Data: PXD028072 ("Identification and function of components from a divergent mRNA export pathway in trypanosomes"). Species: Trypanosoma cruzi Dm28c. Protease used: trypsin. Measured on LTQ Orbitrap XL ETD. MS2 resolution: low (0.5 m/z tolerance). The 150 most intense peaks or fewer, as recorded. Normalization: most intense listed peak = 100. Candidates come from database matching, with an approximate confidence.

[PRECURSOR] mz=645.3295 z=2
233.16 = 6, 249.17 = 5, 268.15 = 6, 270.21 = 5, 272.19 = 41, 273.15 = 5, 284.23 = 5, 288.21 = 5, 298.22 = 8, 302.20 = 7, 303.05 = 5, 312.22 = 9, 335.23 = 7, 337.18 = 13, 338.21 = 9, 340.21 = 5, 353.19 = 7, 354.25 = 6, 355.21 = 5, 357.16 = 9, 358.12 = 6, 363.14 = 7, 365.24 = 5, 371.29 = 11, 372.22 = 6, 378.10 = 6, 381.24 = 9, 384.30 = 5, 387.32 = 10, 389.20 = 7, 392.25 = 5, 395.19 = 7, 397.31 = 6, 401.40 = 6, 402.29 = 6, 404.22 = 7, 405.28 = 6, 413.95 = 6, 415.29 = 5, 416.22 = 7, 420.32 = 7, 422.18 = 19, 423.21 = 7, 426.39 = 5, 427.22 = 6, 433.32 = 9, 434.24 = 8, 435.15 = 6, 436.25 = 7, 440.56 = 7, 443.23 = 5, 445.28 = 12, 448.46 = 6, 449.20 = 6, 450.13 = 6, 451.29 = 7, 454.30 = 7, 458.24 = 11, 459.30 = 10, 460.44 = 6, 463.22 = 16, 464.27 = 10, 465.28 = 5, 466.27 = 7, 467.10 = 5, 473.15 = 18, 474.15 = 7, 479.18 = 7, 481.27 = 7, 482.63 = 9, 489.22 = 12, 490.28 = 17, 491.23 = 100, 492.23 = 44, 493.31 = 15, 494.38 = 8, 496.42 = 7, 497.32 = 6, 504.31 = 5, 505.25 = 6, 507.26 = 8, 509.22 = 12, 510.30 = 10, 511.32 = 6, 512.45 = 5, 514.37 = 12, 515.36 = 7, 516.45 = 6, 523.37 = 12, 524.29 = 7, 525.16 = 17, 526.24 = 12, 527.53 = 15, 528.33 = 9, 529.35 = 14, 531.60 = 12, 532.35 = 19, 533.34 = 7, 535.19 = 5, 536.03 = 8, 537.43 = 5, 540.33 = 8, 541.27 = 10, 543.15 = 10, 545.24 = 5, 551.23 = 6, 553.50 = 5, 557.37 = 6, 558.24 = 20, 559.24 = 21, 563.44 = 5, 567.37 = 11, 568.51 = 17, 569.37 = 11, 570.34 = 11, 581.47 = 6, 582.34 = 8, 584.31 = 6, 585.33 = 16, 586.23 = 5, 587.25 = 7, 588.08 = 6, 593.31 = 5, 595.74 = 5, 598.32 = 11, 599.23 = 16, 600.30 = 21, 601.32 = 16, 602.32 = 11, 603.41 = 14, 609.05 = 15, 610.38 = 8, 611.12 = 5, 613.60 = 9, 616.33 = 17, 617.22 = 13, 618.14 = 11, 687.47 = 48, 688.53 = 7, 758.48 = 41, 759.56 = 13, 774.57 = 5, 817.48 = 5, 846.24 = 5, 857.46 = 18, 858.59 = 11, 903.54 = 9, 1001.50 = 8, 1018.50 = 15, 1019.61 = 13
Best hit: MSTLVAGTAADPR - 99%
PTMs: none
Formula: C53H92N16O19S
Theoretical neutral mass: 1288.6445 Da
Intensity explained: 22%
Cleavages seen: 7 of 12
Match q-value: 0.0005
Organism: Trypanosoma cruzi
Residues whose order the peaks leave open: M1-L4, G7-T8, P12-R13
Fragment ions: 272.19 = y2; 302.20 = b3-H2O; 387.32 = y3; 415.29 = b4-H2O; 433.32 = b4; 458.24 = y4; 504.31 = a5; 514.37 = b5-H2O; 529.35 = y5; 532.35 = b5; 533.34 = b5 M+1; 585.33 = b6-H2O; 586.23 = b6-H2O M+1; 603.41 = b6; 687.47 = y7; 688.53 = y7 M+1; 758.48 = y8; 759.56 = y8 M+1; 857.46 = y9; 858.59 = y9 M+1; 903.54 = b10; 1018.50 = b11